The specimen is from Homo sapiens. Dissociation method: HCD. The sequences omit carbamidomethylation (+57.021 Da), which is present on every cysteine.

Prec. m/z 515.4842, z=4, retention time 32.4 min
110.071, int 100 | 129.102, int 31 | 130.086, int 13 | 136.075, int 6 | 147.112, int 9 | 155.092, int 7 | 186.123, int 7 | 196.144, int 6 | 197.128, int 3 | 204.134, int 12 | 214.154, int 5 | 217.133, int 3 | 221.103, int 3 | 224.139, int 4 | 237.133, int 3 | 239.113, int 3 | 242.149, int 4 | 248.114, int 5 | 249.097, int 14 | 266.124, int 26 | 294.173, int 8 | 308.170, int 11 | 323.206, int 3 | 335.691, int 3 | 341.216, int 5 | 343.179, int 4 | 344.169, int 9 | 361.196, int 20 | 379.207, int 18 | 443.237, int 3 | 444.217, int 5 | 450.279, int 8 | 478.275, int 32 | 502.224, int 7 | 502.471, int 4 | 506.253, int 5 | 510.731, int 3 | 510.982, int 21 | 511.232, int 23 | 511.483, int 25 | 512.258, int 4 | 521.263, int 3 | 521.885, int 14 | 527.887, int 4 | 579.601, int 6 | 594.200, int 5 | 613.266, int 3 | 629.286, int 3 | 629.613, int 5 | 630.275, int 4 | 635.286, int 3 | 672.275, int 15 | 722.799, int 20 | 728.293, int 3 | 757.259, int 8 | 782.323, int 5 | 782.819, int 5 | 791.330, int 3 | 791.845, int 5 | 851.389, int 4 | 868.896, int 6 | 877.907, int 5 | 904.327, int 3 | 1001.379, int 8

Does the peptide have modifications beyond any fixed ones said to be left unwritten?
No, none to report.

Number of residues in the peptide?
Number of residues: 18.

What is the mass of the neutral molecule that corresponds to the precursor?
The m/z less the proton mass (1.00728), all multiplied by 4, is 2057.908 Da.

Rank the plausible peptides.
HQIVHTGERPHGCGECGK - highly likely

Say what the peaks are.
y1	147.112
y2	204.134
y8	904.327
y9	1001.379
y12^2	672.275
y13^2	722.799
y14^2	791.330
y14^3	527.887
b2	266.124
b3	379.207
b4	478.275
b5^2	308.170
y1-18	129.102
y1-17	130.086
y2-18	186.123
y14-18^2	782.323
y14-17^2	782.819
b2-18	248.114
b2-17	249.097
b3-18	361.196
b9-17^2	521.263
a4	450.279
parent-18^4	510.982
parent-17^4	511.232
int QI-28	214.154
int HT-18	221.103
int VH	237.133
int HT	239.113
int QI	242.149
int QIV	341.216
int TGER	444.217
imm H	110.071
parent-17^4 iso1	511.483

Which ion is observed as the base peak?
Peak m/z 110.071 -> imm H: the immonium ion of histidine.

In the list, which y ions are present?
y1, y2, y8, y9, y12, y13 and y14.